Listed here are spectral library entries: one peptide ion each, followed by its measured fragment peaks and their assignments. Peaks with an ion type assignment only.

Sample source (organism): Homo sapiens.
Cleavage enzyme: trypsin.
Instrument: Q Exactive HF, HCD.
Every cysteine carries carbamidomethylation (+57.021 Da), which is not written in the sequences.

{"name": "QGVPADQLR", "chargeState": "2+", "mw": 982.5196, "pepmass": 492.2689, "mzs": [112.087, 158.093, 168.077, 175.119, 186.088, 268.130, 285.156, 350.191, 416.262, 602.326, 699.376], "intensities": [15, 29, 20, 100, 18, 13, 20, 11, 15, 15, 59], "ann": ["immonium R-NH3", "a(2)", "b(2)-H2O", "y(1)", "b(2)", "b(3)-NH3", "b(3)", "y(6) 2+", "y(3)", "y(5)", "y(6)"]}
Estimated probability: 0.99

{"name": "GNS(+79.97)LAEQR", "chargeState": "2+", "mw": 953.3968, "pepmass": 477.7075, "mzs": [155.046, 172.072, 175.120, 241.094, 303.179, 339.071, 343.186, 354.178, 400.208, 414.211, 425.216, 428.719, 432.222, 503.259, 616.343, 685.365, 783.343], "intensities": [13, 19, 11, 30, 29, 6, 24, 10, 11, 5, 6, 10, 38, 100, 22, 34, 9], "ann": ["b(2)-NH3", "b(2)", "y(1)", "b(3)-H3PO4", "y(2)", "b(3)", "y(6)-H3PO4 2+", "b(4)-H3PO4", "y(7)-H3PO4 2+", "y(3)-H2O", "b(5)-H3PO4", "prec-H3PO4 2+", "y(3)", "y(4)", "y(5)", "y(6)-H3PO4", "y(6)"]}
Estimated probability: 0.99

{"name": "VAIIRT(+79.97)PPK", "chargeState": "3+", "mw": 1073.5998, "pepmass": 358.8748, "mzs": [129.103, 143.119, 147.113, 157.134, 171.113, 185.129, 226.156, 244.167, 268.191, 341.219, 347.225, 396.214, 403.767, 424.257, 439.286, 451.207, 452.756, 488.275, 564.293, 580.357, 678.335, 693.443, 791.419], "intensities": [15, 41, 6, 33, 26, 11, 8, 31, 9, 100, 9, 18, 47, 7, 78, 9, 42, 55, 9, 7, 5, 23, 8], "ann": ["y(1)-H2O", "a(2)", "y(1)", "internal AI-CO", "b(2)", "internal AI", "y(2)-H2O", "y(2)", "b(5)-H2O 2+", "y(3)", "y(6)-H3PO4 2+", "y(6) 2+", "y(7)-H3PO4 2+", "y(4)-H3PO4", "y(8)-H3PO4 2+", "internal IRT(+79.97)", "y(7) 2+", "y(8) 2+", "internal IIRT(+79.97)", "y(5)-H3PO4", "y(5)", "y(6)-H3PO4", "y(6)"]}
Estimated probability: 0.99